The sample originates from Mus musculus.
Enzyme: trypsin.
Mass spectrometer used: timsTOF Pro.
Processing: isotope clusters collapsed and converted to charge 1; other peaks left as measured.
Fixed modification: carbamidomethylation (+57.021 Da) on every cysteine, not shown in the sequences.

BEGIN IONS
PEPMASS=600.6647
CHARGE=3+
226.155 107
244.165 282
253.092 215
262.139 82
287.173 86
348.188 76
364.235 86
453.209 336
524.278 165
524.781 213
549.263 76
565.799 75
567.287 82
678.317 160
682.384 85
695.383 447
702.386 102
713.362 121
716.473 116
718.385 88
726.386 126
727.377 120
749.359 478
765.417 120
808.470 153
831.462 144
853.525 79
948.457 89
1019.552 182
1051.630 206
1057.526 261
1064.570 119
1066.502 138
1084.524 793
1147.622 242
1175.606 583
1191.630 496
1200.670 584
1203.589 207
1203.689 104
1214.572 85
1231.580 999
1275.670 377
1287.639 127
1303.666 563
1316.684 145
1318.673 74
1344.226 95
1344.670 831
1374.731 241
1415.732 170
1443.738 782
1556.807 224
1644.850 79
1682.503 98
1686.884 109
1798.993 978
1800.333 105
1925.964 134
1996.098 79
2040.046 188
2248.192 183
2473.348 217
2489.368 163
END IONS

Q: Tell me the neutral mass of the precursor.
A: That works out to 1798.972 Da: (m/z − 1.00728) × 3.

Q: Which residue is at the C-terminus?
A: Lysine (K)

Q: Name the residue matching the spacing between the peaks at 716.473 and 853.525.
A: A gap of 137.052 fits histidine (H), residue mass 137.059.

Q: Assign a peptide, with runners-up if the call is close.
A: HDISPQAPTHFLVIPK
Certainty: confident, 99%

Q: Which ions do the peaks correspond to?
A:
mz,ion
226.155,y2-H2O
244.165,y2
253.092,b2
453.209,b4
678.317,b6
695.383,PTHFLV internal
713.362,b13-H2O²⁺
716.473,y6
749.359,b7
853.525,y7
1051.630,y9
1066.502,b10-H2O
1084.524,b10
1203.589,a11
1214.572,b11-NH3
1231.580,b11
1344.670,b12
1443.738,b13
1556.807,b14

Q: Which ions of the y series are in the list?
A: y2, y6, y7 and y9.